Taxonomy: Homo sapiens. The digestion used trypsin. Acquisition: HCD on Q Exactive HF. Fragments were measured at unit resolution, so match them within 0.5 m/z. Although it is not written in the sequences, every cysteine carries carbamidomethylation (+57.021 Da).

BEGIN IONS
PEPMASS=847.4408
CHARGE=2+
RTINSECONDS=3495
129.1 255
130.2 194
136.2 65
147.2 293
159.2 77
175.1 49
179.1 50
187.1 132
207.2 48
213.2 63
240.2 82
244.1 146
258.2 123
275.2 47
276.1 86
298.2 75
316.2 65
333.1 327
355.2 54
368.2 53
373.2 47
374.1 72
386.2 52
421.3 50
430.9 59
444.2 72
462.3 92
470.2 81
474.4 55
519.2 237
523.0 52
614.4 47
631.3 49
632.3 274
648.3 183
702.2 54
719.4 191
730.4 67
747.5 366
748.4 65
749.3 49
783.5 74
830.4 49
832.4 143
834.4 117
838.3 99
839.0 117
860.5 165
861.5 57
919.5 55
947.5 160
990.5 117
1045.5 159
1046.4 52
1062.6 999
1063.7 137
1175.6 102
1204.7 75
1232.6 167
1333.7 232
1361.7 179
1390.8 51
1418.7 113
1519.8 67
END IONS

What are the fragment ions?
147.2: y1 +K
276.1: y2 +E
333.1: y3 +G
462.3: y4 +E
519.2: y5 +G
632.3: y6 +L
374.1: y7²⁺ +D
834.4: y8 +S
421.3: b3 +RYT
648.3: b5 +LN
860.5: b7 +VL
1062.6: b9 +SD
1175.6: b10 +L
1232.6: b11 +G
1361.7: b12 +E
1418.7: b13 +G
258.2: y2-H2O
316.2: y3-NH3
444.2: y4-H2O
614.4: y6-H2O
631.3: b5-NH3
1045.5: b9-NH3
719.4: a6
919.5: a8
1204.7: a11
1333.7: a12
1390.8: a13
129.1: a1 or y1-H2O
747.5: b6 or y7
947.5: y9 or b8
838.3: prec-H2O²⁺
136.2: imm(Y)
861.5: b7 iso1
1046.4: b9-NH3 iso1
1063.7: b9 iso1

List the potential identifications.
RYTLNVLSDLGEGEK
Estimated confidence: confident, 99%

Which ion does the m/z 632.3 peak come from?
Assignment for m/z 632.3: y6, i.e. the last 6 residues (LGEGEK), charge 1+.

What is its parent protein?
Plastin-1 (PLS1, Q14651), residues 502 to 516.

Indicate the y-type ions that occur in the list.
y1, y2, y3, y4, y5, y6, y7 and y8.